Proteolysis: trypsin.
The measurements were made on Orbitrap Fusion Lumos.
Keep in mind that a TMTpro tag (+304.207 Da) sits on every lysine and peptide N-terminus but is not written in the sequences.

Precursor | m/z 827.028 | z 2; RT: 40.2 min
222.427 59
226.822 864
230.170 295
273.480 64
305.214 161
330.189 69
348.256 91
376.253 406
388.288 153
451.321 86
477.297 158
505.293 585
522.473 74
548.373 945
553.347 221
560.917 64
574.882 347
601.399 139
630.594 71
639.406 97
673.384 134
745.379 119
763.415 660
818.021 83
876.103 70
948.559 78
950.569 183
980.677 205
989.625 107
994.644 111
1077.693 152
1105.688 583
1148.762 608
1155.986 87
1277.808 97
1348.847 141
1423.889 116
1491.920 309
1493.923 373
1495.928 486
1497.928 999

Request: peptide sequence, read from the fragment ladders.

Converting the precursor at m/z 827.028 (2+) to neutral mass gives 1652.041 Da.

y ions read from the C-terminal end; the starting point is water plus a proton (19.018):
y1 451.321: +432.303 = K(+304.21)
y2 548.373: +97.052 = P
y3 980.677: +432.304 = K(+304.21)
y5 1148.762: +168.085 = a mass that would fit A + P
y6 1277.808: +129.046 = E
Step from the last y ion to MH+: 375.24 = A with the terminal +304.21

b ladder (N-terminus first), start = proton (1.007):
b1 376.253: +375.246 = A with the terminal +304.21
b2 505.293: +129.040 = E
b4 673.384: +168.091 = a mass that would fit A + P
b5 1105.688: +432.304 = K(+304.21)
The gap from the last b ion to the whole peptide (MH+, less water) is 529.35, which corresponds to a mass that would fit K(+304.21) + P

These singly charged ions give only part of the sequence: AE[168.091 Da]KPK.

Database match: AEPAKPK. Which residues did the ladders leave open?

PA weighs 168.090, for the gap of 168.091.
Calculated mass 1652.044 Da; observed 1652.041 Da.

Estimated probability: 0.99
Annotated peaks:
305.214  intact tag
348.256  a1
376.253  b1
451.321  y1
477.297  a2
505.293  b2
548.373  y2
553.347  b5^2
574.882  y5^2
601.399  int. PAK
639.406  y6^2
673.384  b4
818.021  parent-H2O^2
980.677  y3
1077.693  a5
1105.688  b5
1148.762  y5
1277.808  y6